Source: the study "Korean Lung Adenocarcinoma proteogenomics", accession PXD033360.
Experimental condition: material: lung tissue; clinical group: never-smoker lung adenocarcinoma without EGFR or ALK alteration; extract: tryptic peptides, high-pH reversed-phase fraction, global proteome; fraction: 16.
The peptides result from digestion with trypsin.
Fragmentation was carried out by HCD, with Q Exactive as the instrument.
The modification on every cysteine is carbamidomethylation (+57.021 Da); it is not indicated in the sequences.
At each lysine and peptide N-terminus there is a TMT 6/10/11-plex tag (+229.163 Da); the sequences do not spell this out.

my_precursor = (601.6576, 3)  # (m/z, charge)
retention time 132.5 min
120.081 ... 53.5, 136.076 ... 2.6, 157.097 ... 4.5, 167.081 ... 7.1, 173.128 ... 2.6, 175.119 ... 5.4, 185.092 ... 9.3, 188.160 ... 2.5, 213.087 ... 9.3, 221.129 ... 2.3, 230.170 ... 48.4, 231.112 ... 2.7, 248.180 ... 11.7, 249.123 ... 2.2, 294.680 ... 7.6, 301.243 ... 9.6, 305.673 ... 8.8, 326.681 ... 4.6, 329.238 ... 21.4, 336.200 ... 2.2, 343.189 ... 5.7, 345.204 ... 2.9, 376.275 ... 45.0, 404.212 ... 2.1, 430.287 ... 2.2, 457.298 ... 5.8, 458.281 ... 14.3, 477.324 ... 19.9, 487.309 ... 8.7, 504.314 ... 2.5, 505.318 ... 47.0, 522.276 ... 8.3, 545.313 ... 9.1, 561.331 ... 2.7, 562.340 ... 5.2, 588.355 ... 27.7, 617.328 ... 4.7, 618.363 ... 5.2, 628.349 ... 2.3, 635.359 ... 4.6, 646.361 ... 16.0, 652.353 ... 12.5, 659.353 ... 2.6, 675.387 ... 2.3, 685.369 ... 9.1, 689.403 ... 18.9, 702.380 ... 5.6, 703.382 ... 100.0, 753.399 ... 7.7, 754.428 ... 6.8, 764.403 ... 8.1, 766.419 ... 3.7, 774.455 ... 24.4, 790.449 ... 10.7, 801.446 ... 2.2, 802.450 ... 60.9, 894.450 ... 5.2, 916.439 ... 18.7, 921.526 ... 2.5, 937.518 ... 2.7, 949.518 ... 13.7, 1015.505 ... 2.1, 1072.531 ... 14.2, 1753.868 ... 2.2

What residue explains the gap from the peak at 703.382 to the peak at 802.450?
With a residue mass of 99.068, valine (V) matches the gap of 99.068.

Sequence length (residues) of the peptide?
It has 12 residues.

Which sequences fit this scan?
VESTGVFTTM[Oxidation]EK
Reliability: 0.99

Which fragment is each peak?
120.081 is imm F; 157.097 is internal-GV; 221.129 is internal-FT-CO; 230.170 is intact tag; 231.112 is internal-FT-H2O; 249.123 is internal-FT; 294.680 is y3-CH4SO++; 301.243 is a1; 326.681 is y3++; 329.238 is b1; 376.275 is y1; 430.287 is a2; 458.281 is b2; 487.309 is y2-H2O; 505.318 is y2; 545.313 is b3; 588.355 is y3-CH4SO; 618.363 is a4; 628.349 is b4-H2O; 646.361 is b4; 652.353 is y3; 675.387 is a5; 685.369 is b5-H2O; 689.403 is y4-CH4SO; 703.382 is b5; 753.399 is y4; 774.455 is a6; 790.449 is y5-CH4SO; 802.450 is b6; 921.526 is a7; 937.518 is y6-CH4SO; 949.518 is b7

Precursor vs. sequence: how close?
Using the theoretical m/z of 601.6585, one obtains an error of -1.5 ppm.

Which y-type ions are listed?
y1, y2, y3 and y4.

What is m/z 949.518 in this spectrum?
At m/z 949.518 the ion is b7, which denotes the first 7 residues (VESTGVF), charge 1+.

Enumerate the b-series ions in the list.
b1, b2, b3, b4, b5, b6 and b7.